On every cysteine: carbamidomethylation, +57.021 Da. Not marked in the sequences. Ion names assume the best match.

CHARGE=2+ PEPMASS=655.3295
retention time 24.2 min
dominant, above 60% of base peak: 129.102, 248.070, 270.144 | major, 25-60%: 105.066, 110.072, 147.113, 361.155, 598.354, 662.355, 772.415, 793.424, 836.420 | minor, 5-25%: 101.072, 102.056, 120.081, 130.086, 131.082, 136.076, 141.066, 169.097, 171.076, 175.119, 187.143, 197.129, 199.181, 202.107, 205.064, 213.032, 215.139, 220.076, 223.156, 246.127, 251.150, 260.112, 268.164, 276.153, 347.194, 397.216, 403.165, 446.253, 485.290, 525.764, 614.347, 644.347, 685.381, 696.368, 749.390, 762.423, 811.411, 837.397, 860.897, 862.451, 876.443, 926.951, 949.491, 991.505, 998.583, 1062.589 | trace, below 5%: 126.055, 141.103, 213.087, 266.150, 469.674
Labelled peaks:
y1: 147.113
y6: 662.355
y7: 749.390
y8: 836.420
y10: 1062.589
b2: 248.070
b3: 361.155
y1-H2O: 129.102
y1-NH3: 130.086
y6-CH4SO: 598.354
y6-H2O: 644.347
y10-CH4SO: 998.583
a2: 220.076
internal-PGTM(ox): 403.165
ID: SCLLSSPGTM(ox)LK
Confidence: confident, 99%
Other contenders: -
Modifications: oxidation on M10; Protein: Probable ATP-dependent RNA helicase DHX37 (DHX37, Q8IY37); Residues: 1082-1093; Protein's organism: Homo sapiens; Measured neutral mass: 1308.644 Da; Order taken from the database: S1-C2, P7-L11

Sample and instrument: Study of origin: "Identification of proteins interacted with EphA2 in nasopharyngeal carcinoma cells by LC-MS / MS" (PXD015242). In terms of species, the sample is from Homo sapiens. Sample details: strain: 5-8F nasopharyngeal carcinoma cell line; material: cell lysate; health: nasopharyngeal carcinoma; extract: anti-EphA2 co-immunoprecipitate, SDS-PAGE in-gel tryptic digest. The proteins had been digested by trypsin. Instrument = Q Exactive; fragmentation = HCD.